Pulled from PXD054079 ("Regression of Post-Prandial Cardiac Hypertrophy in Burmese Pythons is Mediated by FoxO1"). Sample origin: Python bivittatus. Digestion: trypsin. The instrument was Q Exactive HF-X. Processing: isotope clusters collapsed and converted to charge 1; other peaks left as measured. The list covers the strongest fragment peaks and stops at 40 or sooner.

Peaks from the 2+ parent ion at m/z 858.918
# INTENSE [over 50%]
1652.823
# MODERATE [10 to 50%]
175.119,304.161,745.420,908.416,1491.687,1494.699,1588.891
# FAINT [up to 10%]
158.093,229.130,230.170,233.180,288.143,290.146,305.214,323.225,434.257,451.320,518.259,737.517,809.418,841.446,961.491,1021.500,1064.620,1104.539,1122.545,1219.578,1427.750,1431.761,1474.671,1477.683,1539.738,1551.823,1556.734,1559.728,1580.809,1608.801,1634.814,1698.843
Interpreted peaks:
y1 +R	175.12
y7	809.42
b1 +(+304.21)-E	434.26
b5	908.42
b6 +I	1021.50
b7 +T	1122.55
y1-NH3	158.09
y7-CH4SO	745.42
y9-CH4SO	961.49
y11-CH4SO	1219.58
b7-H2O	1104.54
tag ion	305.21
Possible sequences: {"(+304.21)-EEETDITVSSM(+15.99)R": "highly likely"}
Bond coverage: 5 of 11 | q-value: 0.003 | Protein: ADP-ribosylation factor GTPase-activating protein 2 (ARFGAP2, A0A9F2R4D3) | Taxon: Python bivittatus | Residues the ladder does not order: E2-D5, V8-M11